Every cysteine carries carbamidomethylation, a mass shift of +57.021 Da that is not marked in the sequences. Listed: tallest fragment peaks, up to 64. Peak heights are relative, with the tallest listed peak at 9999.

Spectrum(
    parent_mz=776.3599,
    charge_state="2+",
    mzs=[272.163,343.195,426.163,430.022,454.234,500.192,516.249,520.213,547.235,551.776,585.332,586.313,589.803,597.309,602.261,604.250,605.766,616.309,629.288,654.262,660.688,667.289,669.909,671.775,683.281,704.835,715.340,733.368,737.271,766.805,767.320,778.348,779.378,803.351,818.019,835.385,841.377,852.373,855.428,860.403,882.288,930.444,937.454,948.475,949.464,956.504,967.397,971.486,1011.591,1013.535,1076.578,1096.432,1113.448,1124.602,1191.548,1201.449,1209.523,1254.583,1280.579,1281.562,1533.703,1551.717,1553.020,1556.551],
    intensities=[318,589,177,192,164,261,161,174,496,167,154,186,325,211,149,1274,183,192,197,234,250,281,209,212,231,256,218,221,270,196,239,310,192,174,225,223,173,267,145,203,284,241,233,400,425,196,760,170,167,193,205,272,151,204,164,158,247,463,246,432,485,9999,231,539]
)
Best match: GK[hydroxyisobutyryl]ALEDFTGPDCR, more likely than not, 80%
Observed mass: 1550.705 Da
Ions assigned: 272.163 [b2] | 343.195 [b3] | 547.235 [y4] | 551.776 [b10++] | 585.332 [b5] | 604.250 [y5] | 852.373 [y7] | 930.444 [b8-H2O] | 948.475 [b8] | 967.397 [y8] | 1096.432 [y9] | 1209.523 [y10] | 1280.579 [y11] | 1551.717 [prec]

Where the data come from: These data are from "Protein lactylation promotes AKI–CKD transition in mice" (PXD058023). Organism: Mus musculus. Sample conditions: material: kidney. The sample was digested using trypsin. Run on timsTOF Pro. Fragments with a clear isotope pattern were recalculated as singly charged ions.